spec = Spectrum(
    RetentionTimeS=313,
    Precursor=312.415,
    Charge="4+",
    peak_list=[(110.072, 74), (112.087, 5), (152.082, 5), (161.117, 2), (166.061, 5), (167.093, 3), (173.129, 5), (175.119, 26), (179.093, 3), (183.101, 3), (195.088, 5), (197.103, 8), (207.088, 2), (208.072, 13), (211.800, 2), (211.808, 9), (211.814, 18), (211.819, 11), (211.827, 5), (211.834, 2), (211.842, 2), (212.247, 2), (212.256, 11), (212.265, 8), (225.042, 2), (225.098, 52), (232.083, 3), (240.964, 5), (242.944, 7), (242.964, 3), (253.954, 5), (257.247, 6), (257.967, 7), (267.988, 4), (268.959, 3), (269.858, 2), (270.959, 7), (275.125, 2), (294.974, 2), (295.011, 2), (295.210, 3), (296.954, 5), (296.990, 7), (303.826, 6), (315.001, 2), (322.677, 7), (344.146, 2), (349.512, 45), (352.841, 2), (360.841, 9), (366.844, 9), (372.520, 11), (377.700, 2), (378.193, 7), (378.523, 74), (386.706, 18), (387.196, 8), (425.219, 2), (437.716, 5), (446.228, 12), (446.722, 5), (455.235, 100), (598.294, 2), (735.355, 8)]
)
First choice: LSHHQTRPDR (confidence 99%)
Mods: none; Chemical formula: C51H83N21O16; Intensity explained: 66%; Cleavages seen: 7 of 9; Protein match: KAT8 regulatory NSL complex subunit 1 (KANSL1, Q7Z3B3); Position in protein: 736-745; Species: Homo sapiens; Residues whose order the peaks leave open: T6-R7, P8-D9
Fragment ions: 175.119 y1 +R; 387.196 y3 +PD; 322.677 y5^2+ +TR; 386.706 y6^2+ +Q; 455.235 y7^2+ +H; 303.826 y7^3+; 349.512 y8^3+ +H; 378.523 y9^3+ +S; 377.700 y6-H2O^2+; 378.193 y6-NH3^2+; 446.228 y7-H2O^2+; 446.722 y7-NH3^2+; 173.129 a2; 197.103 internal SH-CO; 207.088 internal SH-H2O; 225.098 internal SH; 275.125 internal HH; 110.072 imm(H); 112.087 imm(R-NH3)

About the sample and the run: Taxon: Homo sapiens. Conditions of this sample: strain: U2OS; material: cells; extract: SUMO-modified peptides enriched; method: Q Exactive HF, fractionated; fraction: fraction 4. Cleavage enzyme: trypsin. Method used for fragmentation: HCD.